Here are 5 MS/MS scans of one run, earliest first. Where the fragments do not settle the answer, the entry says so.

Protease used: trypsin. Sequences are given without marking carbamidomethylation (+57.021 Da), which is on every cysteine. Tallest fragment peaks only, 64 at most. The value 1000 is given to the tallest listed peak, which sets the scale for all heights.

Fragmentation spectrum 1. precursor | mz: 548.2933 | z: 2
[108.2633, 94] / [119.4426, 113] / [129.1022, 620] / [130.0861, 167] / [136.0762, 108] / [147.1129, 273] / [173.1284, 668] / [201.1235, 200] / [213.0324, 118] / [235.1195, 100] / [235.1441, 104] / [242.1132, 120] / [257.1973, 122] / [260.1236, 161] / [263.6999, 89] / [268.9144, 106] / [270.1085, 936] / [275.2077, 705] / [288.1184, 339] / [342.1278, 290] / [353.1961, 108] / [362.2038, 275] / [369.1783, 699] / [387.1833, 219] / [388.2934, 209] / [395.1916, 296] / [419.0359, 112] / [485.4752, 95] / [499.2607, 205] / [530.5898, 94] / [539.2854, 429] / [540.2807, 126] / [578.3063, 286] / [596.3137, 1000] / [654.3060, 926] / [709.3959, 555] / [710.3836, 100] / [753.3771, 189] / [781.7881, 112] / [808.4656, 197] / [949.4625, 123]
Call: [Formyl]-SATVLPHGTGK (more likely than not, 80%)
Measured neutral mass: 1094.572 Da
Assignments: 129.1022 [y1-H2O+] | 130.0861 [y1-NH3+] | 147.1129 [y1+] | 173.1284 [internal-TV-CO] | 201.1235 [internal-TV] | 235.1195 [internal-PH] | 260.1236 [a3+] | 270.1085 [b3-H2O+] | 288.1184 [b3+] | 362.2038 [y4+] | 369.1783 [b4-H2O+] | 387.1833 [b4+] | 499.2607 [y5+] | 539.2854 [parent-H2O++] | 578.3063 [y6-H2O+] | 596.3137 [y6+] | 709.3959 [y7+] | 808.4656 [y8+] | 949.4625 [b10+]

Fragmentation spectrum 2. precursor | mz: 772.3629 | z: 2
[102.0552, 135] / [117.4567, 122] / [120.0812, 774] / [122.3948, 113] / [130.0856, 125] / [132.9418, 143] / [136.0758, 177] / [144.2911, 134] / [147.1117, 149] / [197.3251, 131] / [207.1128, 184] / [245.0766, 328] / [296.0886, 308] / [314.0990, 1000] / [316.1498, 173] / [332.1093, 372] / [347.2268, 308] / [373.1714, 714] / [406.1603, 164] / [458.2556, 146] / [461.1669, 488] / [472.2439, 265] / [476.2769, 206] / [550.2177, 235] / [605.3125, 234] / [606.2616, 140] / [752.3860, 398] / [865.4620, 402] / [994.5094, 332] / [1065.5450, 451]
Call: [Formyl]-SESFAELFEESLK (highly likely, 90%)
Modifications: formylation on the N-terminus; Calculated monoisotopic mass: 1542.7090 Da; Matched intensity: 71%; Measured neutral mass: 1542.711 Da
Assignments: 102.0552 [imm. E] | 120.0812 [imm. F] | 130.0856 [y1-NH3+] | 147.1117 [y1+] | 245.0766 [b2+] | 314.0990 [b3-H2O+] | 332.1093 [b3+] | 347.2268 [y3+] | 406.1603 [internal-FEE] | 458.2556 [y4-H2O+] | 461.1669 [b4-H2O+] | 476.2769 [y4+] | 550.2177 [b5+] | 605.3125 [y5+] | 752.3860 [y6+] | 865.4620 [y7+] | 994.5094 [y8+] | 1065.5450 [y9+]

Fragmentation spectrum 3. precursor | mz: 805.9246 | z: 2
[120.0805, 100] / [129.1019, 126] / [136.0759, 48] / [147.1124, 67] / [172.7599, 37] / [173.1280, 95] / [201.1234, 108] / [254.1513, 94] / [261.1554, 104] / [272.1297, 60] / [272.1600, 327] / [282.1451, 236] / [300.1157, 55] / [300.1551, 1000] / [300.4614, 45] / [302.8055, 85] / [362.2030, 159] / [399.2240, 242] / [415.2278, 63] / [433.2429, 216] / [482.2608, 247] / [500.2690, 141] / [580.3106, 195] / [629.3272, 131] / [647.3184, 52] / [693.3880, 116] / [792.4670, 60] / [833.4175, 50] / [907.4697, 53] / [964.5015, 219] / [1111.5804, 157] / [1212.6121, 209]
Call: [Formyl]-GTLVTFGDVLFATNK (highly likely, 85%)
Modifications: formylation on the N-terminus; Calculated monoisotopic mass: 1609.8352 Da; Matched intensity: 88%; Measured neutral mass: 1609.835 Da
Assignments: 120.0805 [imm. F] | 129.1019 [y1-H2O+] | 147.1124 [y1+] | 173.1280 [internal-VT-CO] | 201.1234 [internal-VT] | 261.1554 [y2+] | 272.1600 [a3+] | 282.1451 [b3-H2O+] | 300.1551 [b3+] | 362.2030 [y3+] | 399.2240 [b4+] | 415.2278 [y4-H2O+] | 433.2429 [y4+] | 482.2608 [b5-H2O+] | 500.2690 [b5+] | 580.3106 [y5+] | 629.3272 [b6-H2O+] | 693.3880 [y6+] | 792.4670 [y7+] | 964.5015 [y9+] | 1111.5804 [y10+] | 1212.6121 [y11+]

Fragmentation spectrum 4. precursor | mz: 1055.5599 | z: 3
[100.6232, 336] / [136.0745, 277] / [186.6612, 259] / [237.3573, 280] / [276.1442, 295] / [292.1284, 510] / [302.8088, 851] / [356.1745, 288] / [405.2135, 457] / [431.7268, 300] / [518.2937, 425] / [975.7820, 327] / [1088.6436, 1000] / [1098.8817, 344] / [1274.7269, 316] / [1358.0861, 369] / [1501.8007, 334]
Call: GAYLLVFDPLDGSSNIDINAPVGTIFSVLR via the M+1 peak (less likely, 35%); GAYLLVFDPLDGSSNIDIN[Deamidated]APVGTIFSVLR (less likely, 20%)
Measured neutral mass: 3163.658 Da (M+1 peak)
Assignments for the first candidate: 136.0745 [imm. Y] | 292.1284 [b3+] | 405.2135 [b4+] | 518.2937 [b5+] | 1088.6436 [y10+]

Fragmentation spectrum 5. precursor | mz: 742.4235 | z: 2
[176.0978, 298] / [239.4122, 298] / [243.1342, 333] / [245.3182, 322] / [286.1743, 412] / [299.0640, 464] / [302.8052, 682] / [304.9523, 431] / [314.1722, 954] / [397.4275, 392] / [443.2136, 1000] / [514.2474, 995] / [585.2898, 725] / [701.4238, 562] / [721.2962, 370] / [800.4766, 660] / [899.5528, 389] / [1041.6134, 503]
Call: [Formyl]-TAIEAAVVALEAAVK (about even, 40%)
Measured neutral mass: 1482.832 Da
Assignments: 243.1342 [internal-IE] | 286.1743 [a3+] | 314.1722 [b3+] | 443.2136 [b4+] | 514.2474 [b5+] | 585.2898 [b6+] | 701.4238 [y7+] | 800.4766 [y8+] | 899.5528 [y9+] | 1041.6134 [y11+]